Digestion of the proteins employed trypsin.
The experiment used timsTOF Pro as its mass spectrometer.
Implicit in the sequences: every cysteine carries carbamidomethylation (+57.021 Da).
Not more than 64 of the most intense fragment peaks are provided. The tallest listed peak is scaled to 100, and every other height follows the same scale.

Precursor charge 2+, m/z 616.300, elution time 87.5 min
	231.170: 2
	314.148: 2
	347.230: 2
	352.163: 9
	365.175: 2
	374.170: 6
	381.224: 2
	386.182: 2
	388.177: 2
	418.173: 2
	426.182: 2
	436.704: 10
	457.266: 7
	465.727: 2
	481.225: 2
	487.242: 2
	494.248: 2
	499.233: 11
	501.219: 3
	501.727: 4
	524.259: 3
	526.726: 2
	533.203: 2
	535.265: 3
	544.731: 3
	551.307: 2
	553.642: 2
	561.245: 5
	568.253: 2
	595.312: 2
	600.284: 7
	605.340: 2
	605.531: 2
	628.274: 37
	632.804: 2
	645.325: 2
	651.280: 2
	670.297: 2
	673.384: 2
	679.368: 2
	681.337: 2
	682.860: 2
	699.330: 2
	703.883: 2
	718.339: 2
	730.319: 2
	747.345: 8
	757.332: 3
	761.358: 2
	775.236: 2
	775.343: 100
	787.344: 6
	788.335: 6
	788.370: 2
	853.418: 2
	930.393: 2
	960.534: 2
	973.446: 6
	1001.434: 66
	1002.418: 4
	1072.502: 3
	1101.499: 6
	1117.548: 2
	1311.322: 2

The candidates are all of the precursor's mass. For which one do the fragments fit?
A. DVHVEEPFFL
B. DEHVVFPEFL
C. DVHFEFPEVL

Option C, DVHFEFPEVL.

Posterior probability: 98%
Interpreted peaks: {"231.170": "y2+", "352.163": "b3+", "374.170": "int. EFP", "388.177": "b6++", "436.704": "b7++", "457.266": "y4+", "481.225": "b4-H2O+", "499.233": "b4+", "501.219": "b8++", "561.245": "int. HFEF", "600.284": "a5+", "628.274": "b5+", "747.345": "a6+", "757.332": "b6-H2O+", "775.343": "b6+", "973.446": "a8+", "1001.434": "b8+"}